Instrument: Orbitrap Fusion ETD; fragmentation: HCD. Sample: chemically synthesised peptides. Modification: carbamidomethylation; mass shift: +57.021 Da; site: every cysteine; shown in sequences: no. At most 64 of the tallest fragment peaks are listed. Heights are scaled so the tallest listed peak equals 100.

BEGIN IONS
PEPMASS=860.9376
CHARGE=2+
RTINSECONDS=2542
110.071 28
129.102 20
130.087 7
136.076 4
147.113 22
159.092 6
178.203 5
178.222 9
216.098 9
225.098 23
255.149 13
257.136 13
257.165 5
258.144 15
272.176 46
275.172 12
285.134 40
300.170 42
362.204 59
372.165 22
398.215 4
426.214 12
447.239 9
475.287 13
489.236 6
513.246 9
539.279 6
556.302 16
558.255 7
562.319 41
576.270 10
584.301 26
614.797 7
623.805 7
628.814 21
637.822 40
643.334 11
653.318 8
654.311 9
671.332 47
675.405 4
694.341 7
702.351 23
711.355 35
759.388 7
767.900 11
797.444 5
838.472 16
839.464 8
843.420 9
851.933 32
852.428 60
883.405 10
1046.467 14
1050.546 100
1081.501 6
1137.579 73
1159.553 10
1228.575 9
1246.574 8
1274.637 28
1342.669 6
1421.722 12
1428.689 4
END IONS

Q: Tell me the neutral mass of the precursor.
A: 1719.861 Da = 2 × (m/z − 1.00728).

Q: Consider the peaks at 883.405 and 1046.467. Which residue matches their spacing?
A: The spacing of 163.062 matches tyrosine (Y), whose residue mass is 163.063.

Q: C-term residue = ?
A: Lysine, written K.

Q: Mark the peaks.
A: Imm-H (110.071) | y1-H2O (129.102) | y1-NH3 (130.087) | Imm-Y (136.076) | y1 (147.113) | Imm-W (159.092) | int SQ (216.098) | int HS (225.098) | int FH-CO (257.136) | y2-H2O (257.165) | y2-NH3 (258.144) | a2 (272.176) | y2 (275.172) | int FH (285.134) | b2 (300.170) | y3 (362.204) | int FHS (372.165) | int LFH (398.215) | b3 (447.239) | y4 (475.287) | int PDYI (489.236) | a4 (556.302) | y5 (562.319) | int PDYIS (576.270) | b4 (584.301) | b10-H2O^2+ (614.797) | b10^2+ (623.805) | y11-H2O^2+ (628.814) | y11^2+ (637.822) | a5 (643.334) | b5-H2O (653.318) | b5 (671.332) | y6 (675.405) | y12-H2O^2+ (702.351) | y12^2+ (711.355) | y13-NH3^2+ (759.388) | y13^2+ (767.900) | y7 (838.472) | y7 iso1 (839.464) | prec-H2O^2+ (851.933) | prec-NH3^2+ (852.428) | b7 (883.405) | b8 (1046.467) | y9 (1050.546) | y10 (1137.579) | b9 (1159.553) | b10-H2O (1228.575) | b10 (1246.574) | y11 (1274.637) | y12 (1421.722) | b12-H2O (1428.689)

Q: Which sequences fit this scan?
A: WLFHSPDYISISQK (very strong, 99%)